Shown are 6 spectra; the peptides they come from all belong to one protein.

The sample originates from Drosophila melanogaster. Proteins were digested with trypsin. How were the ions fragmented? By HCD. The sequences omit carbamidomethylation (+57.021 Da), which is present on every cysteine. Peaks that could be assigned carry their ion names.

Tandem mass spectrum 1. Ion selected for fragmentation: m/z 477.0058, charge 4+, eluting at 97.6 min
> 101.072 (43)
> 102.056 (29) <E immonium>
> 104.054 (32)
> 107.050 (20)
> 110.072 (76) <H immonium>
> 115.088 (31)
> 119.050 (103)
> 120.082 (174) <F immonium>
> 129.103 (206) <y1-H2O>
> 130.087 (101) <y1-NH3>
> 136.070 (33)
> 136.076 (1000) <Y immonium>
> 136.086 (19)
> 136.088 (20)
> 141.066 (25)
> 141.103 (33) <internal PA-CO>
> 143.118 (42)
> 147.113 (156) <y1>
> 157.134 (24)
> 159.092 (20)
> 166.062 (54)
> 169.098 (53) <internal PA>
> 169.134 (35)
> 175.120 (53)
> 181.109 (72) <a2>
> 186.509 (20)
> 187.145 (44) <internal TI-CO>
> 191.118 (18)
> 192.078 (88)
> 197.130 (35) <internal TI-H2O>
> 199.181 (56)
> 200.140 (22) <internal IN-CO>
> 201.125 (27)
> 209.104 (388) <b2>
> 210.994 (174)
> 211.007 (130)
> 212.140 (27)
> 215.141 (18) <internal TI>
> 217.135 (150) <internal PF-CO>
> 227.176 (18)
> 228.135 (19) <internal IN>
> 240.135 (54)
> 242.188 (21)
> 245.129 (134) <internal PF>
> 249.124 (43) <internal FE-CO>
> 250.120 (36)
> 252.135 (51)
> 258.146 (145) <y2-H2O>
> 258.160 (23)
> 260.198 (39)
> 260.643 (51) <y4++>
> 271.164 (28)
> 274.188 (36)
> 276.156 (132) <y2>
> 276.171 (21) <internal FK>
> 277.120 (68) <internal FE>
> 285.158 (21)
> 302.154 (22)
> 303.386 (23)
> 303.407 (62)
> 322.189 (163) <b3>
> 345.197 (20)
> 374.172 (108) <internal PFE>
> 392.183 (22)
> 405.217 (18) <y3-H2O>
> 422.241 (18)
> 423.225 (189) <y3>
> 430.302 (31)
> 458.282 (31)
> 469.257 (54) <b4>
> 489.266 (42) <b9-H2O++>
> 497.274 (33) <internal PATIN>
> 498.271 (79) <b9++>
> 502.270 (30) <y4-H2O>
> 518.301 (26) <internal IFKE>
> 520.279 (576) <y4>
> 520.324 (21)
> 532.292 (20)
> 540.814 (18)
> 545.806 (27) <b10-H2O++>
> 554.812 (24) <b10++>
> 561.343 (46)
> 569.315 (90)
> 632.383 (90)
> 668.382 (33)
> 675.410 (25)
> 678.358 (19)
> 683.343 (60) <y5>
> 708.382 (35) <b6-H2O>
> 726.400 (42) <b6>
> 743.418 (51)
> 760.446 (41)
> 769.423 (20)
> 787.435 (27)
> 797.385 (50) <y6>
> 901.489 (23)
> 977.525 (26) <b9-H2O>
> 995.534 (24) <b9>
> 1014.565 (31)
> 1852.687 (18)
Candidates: {"AHIFKEPATINYPFEK": "secure, 99%"}

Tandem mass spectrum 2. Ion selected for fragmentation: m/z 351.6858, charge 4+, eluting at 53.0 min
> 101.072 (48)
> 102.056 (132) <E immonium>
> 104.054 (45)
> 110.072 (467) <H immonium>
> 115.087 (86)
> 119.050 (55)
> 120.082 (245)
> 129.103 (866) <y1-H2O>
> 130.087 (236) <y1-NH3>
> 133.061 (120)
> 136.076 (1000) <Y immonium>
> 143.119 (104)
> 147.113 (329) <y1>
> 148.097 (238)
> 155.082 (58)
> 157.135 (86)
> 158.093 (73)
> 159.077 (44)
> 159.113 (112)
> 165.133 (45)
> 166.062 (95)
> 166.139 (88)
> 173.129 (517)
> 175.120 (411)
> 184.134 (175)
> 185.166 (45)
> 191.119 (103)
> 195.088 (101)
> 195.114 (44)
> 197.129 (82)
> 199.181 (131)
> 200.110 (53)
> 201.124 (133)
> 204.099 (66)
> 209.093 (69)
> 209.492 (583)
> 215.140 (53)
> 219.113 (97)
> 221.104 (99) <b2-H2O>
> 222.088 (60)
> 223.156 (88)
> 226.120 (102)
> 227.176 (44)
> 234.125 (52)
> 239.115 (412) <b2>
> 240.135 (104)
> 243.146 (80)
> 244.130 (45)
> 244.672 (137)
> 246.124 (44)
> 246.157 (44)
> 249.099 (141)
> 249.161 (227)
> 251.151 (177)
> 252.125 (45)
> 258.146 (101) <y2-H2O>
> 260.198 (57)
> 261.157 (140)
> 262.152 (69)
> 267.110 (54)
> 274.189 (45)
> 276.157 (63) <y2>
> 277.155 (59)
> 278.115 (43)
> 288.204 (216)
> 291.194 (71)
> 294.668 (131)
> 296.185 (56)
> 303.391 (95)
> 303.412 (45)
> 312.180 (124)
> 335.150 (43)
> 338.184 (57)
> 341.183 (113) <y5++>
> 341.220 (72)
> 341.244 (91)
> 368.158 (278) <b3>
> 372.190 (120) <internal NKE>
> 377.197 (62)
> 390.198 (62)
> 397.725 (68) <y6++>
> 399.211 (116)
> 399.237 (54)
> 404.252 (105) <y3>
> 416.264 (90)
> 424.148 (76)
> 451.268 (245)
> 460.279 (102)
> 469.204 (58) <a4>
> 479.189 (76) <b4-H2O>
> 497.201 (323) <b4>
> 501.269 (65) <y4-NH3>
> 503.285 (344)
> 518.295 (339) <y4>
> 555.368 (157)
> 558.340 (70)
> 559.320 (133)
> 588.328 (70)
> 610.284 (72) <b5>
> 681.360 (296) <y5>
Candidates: {"THEELLYNKEK": "secure, 99%"}

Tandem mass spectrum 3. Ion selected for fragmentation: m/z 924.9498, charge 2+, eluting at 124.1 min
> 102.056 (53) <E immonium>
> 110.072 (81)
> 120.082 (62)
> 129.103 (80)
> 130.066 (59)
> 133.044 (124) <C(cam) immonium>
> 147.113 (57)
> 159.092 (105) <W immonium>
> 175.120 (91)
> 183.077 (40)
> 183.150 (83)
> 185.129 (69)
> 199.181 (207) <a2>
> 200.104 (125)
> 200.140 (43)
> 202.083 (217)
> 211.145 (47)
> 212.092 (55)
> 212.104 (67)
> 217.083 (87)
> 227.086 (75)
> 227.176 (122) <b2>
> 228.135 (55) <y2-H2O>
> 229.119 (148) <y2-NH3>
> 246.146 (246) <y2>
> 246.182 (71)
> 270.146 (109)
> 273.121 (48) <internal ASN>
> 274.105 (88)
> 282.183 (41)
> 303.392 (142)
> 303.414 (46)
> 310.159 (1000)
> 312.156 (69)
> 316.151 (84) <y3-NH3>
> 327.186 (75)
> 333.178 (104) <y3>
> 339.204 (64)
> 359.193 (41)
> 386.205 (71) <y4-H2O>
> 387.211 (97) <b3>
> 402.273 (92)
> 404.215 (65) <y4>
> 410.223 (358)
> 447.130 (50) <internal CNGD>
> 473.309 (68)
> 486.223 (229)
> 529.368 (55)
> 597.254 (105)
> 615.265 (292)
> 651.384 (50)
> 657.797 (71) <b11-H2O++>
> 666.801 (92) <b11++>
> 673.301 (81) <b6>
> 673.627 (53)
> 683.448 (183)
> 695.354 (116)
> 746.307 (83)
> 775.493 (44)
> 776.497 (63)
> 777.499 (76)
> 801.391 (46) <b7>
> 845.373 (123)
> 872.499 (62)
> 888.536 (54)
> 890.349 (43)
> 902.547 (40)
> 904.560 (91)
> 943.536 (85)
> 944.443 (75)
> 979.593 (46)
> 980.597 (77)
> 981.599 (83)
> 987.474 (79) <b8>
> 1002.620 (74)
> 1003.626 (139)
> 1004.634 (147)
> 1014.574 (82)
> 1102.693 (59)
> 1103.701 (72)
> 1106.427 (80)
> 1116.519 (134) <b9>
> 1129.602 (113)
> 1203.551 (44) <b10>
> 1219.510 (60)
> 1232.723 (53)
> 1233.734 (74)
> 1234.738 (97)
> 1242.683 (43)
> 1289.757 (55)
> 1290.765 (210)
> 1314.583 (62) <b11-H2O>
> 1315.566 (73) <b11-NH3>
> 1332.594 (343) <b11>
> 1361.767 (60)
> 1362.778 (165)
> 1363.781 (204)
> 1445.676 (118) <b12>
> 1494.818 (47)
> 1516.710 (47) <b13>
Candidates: {"LLCNGDKWESEIASNL": "secure, 99%"}

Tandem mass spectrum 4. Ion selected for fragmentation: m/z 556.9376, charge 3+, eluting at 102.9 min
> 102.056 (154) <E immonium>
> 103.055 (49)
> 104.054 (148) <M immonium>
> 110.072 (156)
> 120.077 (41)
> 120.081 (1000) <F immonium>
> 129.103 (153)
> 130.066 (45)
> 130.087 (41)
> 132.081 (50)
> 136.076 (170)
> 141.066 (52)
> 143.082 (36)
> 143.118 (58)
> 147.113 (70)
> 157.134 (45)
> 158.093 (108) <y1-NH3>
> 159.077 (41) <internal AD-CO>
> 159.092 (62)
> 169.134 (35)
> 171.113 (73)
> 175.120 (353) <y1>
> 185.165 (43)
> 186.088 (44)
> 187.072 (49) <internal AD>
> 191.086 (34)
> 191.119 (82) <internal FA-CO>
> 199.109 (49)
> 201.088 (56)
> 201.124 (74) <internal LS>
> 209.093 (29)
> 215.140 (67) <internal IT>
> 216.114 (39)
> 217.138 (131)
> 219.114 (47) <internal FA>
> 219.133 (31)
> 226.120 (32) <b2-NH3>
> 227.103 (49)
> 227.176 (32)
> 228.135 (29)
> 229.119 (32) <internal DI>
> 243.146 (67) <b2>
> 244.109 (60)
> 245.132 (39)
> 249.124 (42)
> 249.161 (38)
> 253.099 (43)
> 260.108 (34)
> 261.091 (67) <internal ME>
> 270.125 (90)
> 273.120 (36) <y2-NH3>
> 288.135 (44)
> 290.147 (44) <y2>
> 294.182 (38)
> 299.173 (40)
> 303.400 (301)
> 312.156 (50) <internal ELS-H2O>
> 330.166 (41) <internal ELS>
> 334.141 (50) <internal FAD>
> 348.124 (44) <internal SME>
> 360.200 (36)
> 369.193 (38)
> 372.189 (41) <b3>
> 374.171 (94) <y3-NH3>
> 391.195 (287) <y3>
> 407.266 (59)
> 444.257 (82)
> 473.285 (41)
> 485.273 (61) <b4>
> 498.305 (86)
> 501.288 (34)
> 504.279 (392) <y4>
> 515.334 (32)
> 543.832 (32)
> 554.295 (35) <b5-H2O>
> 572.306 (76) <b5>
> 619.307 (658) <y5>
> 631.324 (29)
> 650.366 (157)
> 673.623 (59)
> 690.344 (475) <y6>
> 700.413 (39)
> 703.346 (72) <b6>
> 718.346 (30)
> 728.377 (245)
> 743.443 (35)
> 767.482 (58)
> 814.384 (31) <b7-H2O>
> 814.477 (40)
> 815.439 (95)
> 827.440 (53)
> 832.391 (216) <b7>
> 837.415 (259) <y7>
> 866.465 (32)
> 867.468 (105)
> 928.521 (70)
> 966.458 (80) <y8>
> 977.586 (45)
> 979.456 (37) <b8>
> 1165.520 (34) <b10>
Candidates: {"NKELSMEFADITDR": "probable, 95%"}

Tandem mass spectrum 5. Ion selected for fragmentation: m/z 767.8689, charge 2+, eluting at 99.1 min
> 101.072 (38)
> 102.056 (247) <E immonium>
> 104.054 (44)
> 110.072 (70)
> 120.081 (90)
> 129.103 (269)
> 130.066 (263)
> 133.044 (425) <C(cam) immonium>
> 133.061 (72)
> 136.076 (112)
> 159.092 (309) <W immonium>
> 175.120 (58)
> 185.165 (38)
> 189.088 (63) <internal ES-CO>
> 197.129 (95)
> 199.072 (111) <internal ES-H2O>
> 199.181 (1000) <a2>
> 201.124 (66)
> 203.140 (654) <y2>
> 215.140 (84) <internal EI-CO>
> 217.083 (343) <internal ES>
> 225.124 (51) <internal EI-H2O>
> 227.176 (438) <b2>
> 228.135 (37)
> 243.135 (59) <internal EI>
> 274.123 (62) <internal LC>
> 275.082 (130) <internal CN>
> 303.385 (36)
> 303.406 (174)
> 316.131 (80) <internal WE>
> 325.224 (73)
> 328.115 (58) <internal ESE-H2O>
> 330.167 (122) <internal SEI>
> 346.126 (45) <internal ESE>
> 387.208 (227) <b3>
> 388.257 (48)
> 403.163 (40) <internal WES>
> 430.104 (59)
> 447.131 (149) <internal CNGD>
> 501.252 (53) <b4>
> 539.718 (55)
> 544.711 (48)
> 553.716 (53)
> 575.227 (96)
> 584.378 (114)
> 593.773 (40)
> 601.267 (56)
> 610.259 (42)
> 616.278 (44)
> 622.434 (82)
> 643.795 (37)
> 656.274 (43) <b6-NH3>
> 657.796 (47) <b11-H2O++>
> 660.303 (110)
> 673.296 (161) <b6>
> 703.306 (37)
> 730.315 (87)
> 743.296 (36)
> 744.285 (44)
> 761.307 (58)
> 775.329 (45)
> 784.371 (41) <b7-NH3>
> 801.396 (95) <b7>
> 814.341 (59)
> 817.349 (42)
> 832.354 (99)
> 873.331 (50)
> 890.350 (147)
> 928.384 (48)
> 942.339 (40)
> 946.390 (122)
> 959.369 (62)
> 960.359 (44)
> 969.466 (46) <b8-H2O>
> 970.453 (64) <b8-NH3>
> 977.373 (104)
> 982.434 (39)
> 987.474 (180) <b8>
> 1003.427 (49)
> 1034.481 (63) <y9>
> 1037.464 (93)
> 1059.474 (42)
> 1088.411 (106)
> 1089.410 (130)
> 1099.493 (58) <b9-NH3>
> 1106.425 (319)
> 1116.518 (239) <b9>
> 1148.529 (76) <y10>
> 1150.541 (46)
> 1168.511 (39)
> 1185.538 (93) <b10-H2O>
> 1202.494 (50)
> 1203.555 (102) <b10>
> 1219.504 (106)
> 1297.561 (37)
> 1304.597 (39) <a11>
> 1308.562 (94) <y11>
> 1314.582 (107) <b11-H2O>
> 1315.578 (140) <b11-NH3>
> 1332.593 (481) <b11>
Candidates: {"LLCNGDKWESEIA": "secure, 99%"}

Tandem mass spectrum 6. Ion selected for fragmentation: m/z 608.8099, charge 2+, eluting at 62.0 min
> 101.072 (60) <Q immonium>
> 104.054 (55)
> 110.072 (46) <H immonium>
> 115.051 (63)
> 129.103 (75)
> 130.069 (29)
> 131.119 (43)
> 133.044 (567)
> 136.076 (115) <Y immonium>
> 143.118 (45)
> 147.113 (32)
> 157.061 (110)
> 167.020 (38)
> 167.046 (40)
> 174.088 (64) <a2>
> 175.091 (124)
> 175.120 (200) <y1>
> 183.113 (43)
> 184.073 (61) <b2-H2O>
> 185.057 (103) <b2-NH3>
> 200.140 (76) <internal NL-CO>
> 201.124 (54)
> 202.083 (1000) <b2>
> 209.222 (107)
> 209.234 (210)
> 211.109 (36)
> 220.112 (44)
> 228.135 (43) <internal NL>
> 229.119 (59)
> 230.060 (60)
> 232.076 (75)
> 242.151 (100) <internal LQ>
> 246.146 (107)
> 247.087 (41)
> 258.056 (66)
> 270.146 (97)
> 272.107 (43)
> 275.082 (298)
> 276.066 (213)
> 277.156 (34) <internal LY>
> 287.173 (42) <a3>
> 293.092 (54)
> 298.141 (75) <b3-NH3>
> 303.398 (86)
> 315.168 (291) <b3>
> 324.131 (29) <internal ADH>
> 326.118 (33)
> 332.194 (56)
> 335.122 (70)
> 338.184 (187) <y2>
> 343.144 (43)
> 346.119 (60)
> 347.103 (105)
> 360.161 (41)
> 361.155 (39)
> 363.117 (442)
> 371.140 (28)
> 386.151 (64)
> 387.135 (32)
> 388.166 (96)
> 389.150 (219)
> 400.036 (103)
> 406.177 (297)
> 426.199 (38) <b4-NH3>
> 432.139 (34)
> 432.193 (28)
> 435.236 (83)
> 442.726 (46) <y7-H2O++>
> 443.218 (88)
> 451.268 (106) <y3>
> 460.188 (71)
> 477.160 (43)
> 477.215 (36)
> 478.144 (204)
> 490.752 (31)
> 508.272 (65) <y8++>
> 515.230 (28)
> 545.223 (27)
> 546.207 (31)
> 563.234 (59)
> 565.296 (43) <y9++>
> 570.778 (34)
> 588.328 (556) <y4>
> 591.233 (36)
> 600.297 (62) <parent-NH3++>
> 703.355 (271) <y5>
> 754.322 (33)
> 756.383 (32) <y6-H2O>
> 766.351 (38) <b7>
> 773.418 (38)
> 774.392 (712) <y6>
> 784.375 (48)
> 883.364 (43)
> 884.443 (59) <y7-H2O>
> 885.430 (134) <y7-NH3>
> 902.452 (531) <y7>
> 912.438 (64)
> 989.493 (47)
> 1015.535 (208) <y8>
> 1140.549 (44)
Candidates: {"SNLQADHLYR": "secure, 99%"}

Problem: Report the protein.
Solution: NADH dehydrogenase (ubiquinone) 23 kDa subunit (ND-23, Q9VF27).

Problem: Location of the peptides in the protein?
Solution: NKELSMEFADITDR (48-61), AHIFKEPATINYPFEK (80-95), THEELLYNKEK (184-194), LLCNGDKWESEIA (195-207), LLCNGDKWESEIASNL (195-210), SNLQADHLYR (208-217).

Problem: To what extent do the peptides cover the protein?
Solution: 29% of the sequence (64 out of 217 residues).